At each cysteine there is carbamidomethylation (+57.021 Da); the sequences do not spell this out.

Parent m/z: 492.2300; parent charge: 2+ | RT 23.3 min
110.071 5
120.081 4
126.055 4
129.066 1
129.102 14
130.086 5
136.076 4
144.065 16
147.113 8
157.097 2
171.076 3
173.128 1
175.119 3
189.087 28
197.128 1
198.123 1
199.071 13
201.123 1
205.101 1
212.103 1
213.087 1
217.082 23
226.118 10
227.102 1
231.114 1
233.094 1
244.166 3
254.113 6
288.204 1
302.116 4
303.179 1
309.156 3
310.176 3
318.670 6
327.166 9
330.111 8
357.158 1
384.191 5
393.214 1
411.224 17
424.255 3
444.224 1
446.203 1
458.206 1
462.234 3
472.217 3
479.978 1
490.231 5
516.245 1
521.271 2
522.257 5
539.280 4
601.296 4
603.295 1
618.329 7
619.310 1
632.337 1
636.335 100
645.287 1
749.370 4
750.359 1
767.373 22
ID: DTMPQTYK
Confidence: 99%
Modifications: none
Precursor mass error: +2.5 ppm
Bond coverage: 6 of 7
Protein: H2.0-like homeobox protein (HLX, Q14774)
Protein positions: 266-273
Protein's organism: Homo sapiens
Precursor neutral mass: 982.445 Da
Order not shown by the fragments: D1-T2
Annotation: 129.10 y1-H2O; 130.09 y1-NH3; 136.08 imm Y; 147.11 y1; 189.09 a2; 198.12 internal PQ-CO; 199.07 b2-H2O; 205.10 internal TM-CO; 217.08 b2; 226.12 internal PQ; 233.09 internal TM; 309.16 internal PQT-H2O; 310.18 y2; 318.67 y5²⁺; 327.17 internal PQT; 330.11 b3-H2O; 357.16 internal MPQ; 384.19 y6²⁺; 393.21 y3-H2O; 411.22 y3; 458.21 internal TMPQ; 490.23 internal PQTY; 521.27 y4-H2O; 522.26 y4-NH3; 539.28 y4; 618.33 y5-H2O; 619.31 y5-NH3; 636.34 y5; 749.37 y6-H2O; 767.37 y6

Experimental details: The analysed material came from Homo sapiens. Proteolytic enzyme: trypsin. Fragmentation was carried out by HCD.